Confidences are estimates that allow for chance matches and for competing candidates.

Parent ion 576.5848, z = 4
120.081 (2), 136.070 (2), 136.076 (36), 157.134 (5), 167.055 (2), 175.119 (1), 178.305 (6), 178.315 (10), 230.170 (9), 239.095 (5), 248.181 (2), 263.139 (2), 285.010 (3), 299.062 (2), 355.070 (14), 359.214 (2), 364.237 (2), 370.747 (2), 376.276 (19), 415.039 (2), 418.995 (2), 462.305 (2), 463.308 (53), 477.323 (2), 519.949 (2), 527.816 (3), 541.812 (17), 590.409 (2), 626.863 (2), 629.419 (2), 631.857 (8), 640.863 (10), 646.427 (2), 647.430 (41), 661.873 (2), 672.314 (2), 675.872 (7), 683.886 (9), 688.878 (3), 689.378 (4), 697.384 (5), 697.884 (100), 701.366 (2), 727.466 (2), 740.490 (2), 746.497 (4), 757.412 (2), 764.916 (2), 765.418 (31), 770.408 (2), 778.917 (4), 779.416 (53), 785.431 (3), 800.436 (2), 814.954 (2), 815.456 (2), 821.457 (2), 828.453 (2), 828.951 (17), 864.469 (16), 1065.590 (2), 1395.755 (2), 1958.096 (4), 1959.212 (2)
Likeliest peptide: [TMT6plex]-ETLNRPAAPTNYVAISK[TMT6plex]
Match confidence: 99%
Elemental formula: C97[13C]8H173N25[15N]2O30
Monoisotopic mass: 2302.3051 Da
Cleavages seen: 9 of 16
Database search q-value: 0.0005
Measured neutral mass: 2302.310 Da
Peak identities: 376.276 -> y1, 463.308 -> y2, 647.430 -> y4, 746.497 -> y5, 359.214 -> b1, 541.812 -> b8++, 640.863 -> b10++, 697.884 -> b11++, 779.416 -> b12++, 828.951 -> b13++, 864.469 -> b14++, 629.419 -> y4-H2O, 1065.590 -> b8-NH3, 631.857 -> b10-H2O++, 688.878 -> b11-H2O++, 770.408 -> b12-H2O++, 263.139 -> internal-YV, 136.076 -> immonium Y, 230.170 -> tag ion, 689.378 -> b11-H2O++ M+1

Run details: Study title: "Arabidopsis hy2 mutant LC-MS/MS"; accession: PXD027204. Taxon: Arabidopsis thaliana. Conditions of this sample: strain: Col-4; material: seedlings; genotype: wild type; medium: half-strength Murashige and Skoog, 1% sucrose, agar; fraction: 5. Protein cleavage by trypsin. Fragmentation by HCD; spectra measured on Orbitrap Fusion Lumos.